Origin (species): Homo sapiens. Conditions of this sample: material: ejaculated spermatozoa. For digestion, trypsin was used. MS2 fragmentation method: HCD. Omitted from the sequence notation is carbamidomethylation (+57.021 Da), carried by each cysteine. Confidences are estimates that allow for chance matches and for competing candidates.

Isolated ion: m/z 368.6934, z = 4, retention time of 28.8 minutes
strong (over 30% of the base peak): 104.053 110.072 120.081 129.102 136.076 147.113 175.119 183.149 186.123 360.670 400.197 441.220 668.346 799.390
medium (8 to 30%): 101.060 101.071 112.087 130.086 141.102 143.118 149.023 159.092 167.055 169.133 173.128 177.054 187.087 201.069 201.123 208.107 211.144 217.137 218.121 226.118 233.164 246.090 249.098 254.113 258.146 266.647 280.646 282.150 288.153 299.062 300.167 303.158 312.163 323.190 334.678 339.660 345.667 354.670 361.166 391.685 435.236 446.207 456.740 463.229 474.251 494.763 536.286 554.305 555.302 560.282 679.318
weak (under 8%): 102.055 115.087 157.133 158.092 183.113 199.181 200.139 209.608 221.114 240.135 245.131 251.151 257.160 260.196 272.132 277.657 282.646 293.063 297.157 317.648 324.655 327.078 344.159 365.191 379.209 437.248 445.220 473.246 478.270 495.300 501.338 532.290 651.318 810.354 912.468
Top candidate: GKNYPIMNLHER
Match confidence: 99%
Modifications: none
Molecular formula: C64H102N20O18S
Theoretical neutral mass: 1470.7402 Da
Precursor error: +2.9 ppm
Organism: Homo sapiens
Observed mass: 1470.744 Da
Order taken from the database: G1-K2, H10-E11
Annotated peaks:
mz,ion
136.08,immonium Y
668.35,y5
175.12,y1
400.20,y6(2+)
104.05,immonium M
110.07,immonium H
799.39,y6
183.15,internal PI-CO
441.22,y3
186.12,b2
554.31,y4
463.23,b4
300.17,b3
246.09,internal MN
217.14,internal IM-CO
334.68,y5(2+)
211.14,internal PI
280.65,b5(2+)
391.69,y6-NH3(2+)
560.28,b5
446.21,b4-NH3
112.09,immonium R-NH3
456.74,y7(2+)
435.24,a4
221.11,y3(2+)
912.47,y7
651.32,y5-NH3
365.19,internal NLH
245.13,internal IM
277.66,y4(2+)
532.29,a5
445.22,b4-H2O
272.13,b5-NH3(2+)
251.15,internal LH
102.06,immonium E
158.09,y1-NH3